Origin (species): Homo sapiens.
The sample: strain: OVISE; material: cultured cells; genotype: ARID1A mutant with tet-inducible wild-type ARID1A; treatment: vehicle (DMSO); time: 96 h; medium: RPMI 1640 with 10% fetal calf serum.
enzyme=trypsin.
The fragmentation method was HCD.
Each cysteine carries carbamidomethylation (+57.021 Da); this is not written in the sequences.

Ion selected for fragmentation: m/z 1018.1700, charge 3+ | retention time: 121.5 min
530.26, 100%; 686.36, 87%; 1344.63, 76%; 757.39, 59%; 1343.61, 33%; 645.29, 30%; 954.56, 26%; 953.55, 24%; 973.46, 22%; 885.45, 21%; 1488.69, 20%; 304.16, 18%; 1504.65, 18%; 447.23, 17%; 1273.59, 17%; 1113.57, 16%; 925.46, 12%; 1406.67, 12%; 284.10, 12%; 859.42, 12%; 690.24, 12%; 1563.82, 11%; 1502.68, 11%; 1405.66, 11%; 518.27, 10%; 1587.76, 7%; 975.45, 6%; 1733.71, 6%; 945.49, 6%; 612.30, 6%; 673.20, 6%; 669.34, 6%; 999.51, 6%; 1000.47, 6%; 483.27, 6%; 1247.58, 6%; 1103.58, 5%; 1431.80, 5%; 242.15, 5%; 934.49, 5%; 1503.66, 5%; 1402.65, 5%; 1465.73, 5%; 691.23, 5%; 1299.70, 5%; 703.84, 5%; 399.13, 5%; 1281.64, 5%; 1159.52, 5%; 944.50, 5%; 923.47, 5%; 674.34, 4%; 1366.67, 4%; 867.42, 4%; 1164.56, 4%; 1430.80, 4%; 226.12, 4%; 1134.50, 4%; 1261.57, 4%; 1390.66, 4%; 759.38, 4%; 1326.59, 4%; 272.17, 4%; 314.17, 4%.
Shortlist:
* LAEPQKEEPITEVVSQCDLQAPAAGQSR selected as M+1 | 0.45
* LAEPQ(deam)KEEPITEVVSQCDLQAPAAGQSR | 0.45
Source protein: Retroelement silencing factor 1 (RESF1, Q9HCM1); Taxon: Homo sapiens
Marked peaks (top candidate):
530.26, 100% "unknown"; 686.36, 87% "y7+"; 1344.63, 76% "unknown"; 757.39, 59% "y8+"; 1343.61, 33% "unknown"; 645.29, 30% "unknown"; 954.56, 26% "unknown"; 953.55, 24% "unknown"; 973.46, 22% "unknown"; 885.45, 21% "y9+"; 1488.69, 20% "y14+"; 304.16, 18% "unknown"; 1504.65, 18% "unknown"; 447.23, 17% "y4+"; 1273.59, 17% "y12+"; 1113.57, 16% "y11+"; 925.46, 12% "b8+"; 1406.67, 12% "unknown"; 284.10, 12% "unknown"; 859.42, 12% "unknown"; 690.24, 12% "unknown"; 1563.82, 11% "b14+"; 1502.68, 11% "unknown"; 1405.66, 11% "unknown"; 518.27, 10% "y5+"; 1587.76, 7% "y15+"; 975.45, 6% "unknown"; 1733.71, 6% "unknown"; 945.49, 6% "unknown"; 612.30, 6% "int. PQKEE"; 673.20, 6% "unknown"; 669.34, 6% "y7-NH3+"; 999.51, 6% "unknown"; 1000.47, 6% "unknown"; 483.27, 6% "unknown"; 1247.58, 6% "unknown"; 1103.58, 5% "unknown"; 1431.80, 5% "unknown"; 242.15, 5% "unknown"; 934.49, 5% "unknown"; 1503.66, 5% "unknown"; 1402.65, 5% "unknown"; 1465.73, 5% "unknown"; 691.23, 5% "unknown"; 1299.70, 5% "unknown"; 703.84, 5% "unknown"; 399.13, 5% "unknown"; 1281.64, 5% "unknown"; 1159.52, 5% "unknown"; 944.50, 5% "unknown"; 923.47, 5% "unknown"; 674.34, 4% "b12-H2O++"; 1366.67, 4% "unknown"; 867.42, 4% "unknown"; 1164.56, 4% "unknown"; 1430.80, 4% "unknown"; 226.12, 4% "unknown"; 1134.50, 4% "unknown"; 1261.57, 4% "unknown"; 1390.66, 4% "unknown"; 759.38, 4% "unknown"; 1326.59, 4% "unknown"; 272.17, 4% "unknown"; 314.17, 4% "b3+".